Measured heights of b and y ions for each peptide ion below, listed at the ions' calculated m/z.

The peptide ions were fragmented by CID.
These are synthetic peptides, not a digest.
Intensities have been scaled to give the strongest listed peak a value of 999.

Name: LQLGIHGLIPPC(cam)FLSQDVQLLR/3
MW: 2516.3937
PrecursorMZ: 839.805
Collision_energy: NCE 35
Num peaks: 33
242.150 5 b2
288.203 15 y2
401.287 30 y3
412.255 7 b4
416.756 8 b8^2
436.253 9 y7^2
525.340 7 b5
529.346 53 y4
536.311 12 y9^2
570.350 30 b11^2
609.846 44 y10^2
628.414 34 y5
650.366 46 b12^2
662.398 22 b6
738.387 12 y12^2
743.441 68 y6
780.442 242 b14^2
786.914 999 y13^2
823.958 113 b15^2
832.504 17 b8
871.500 78 y7
945.501 561 b17^2
945.588 561 b9
958.532 142 y8
995.035 156 b18^2
997.038 39 y17^2
1042.641 6 b10
1071.616 55 y9
1139.693 21 b11
1218.684 3 y10
1299.724 9 b12
1559.877 12 b14
1572.820 5 y13

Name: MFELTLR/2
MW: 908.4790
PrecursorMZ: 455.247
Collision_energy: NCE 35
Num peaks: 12
175.119 19 y1
279.116 352 b2
288.203 42 y2
316.192 3 y5^2
389.251 197 y3
408.159 163 b3
502.335 259 y4
521.243 71 b4
622.291 19 b5
631.377 999 y5
735.375 11 b6
778.446 298 y6

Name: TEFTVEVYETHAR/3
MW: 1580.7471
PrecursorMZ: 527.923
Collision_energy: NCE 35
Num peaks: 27
175.119 1 y1
192.111 1 y3^2
231.098 91 b2
246.156 4 y2
307.156 2 y5^2
378.166 14 b3
383.215 4 y3
438.222 4 y7^2
479.214 7 b4
484.263 11 y4
502.743 34 y8^2
552.278 41 y9^2
578.282 4 b5
602.801 111 y10^2
613.305 9 y5
668.806 13 b11^2
676.336 999 y11^2
704.325 4 b12^2
740.857 132 y12^2
776.369 11 y6
806.393 3 b7
875.437 4 y7
969.456 1 b8
1004.480 2 y8
1098.499 1 b9
1103.548 1 y9
1336.606 1 b11

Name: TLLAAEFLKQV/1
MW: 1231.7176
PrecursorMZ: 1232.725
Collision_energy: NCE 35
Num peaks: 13
374.240 17 y3
470.297 29 b5
487.324 56 y4
599.340 86 b6
634.392 93 y5
746.408 305 b7
763.435 41 y6
834.472 36 y7
859.492 419 b8
905.509 47 y8
987.587 85 b9
1018.593 55 y9
1115.646 999 b10

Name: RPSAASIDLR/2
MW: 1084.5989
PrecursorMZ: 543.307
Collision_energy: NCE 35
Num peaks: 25
175.119 43 y1
242.137 2 b5^2
254.161 10 b2
285.653 1 b6^2
288.203 822 y2
302.177 1 y5^2
341.193 4 b3
342.195 3 b7^2
373.214 1 y7^2
399.709 5 b8^2
403.230 3 y3
412.230 2 b4
456.251 4 b9^2
465.256 5 y9^2
483.267 5 b5
516.314 8 y4
570.299 5 b6
603.346 2 y5
674.383 4 y6
683.383 9 b7
745.420 3 y7
798.410 999 b8
832.452 9 y8
911.495 25 b9
929.505 44 y9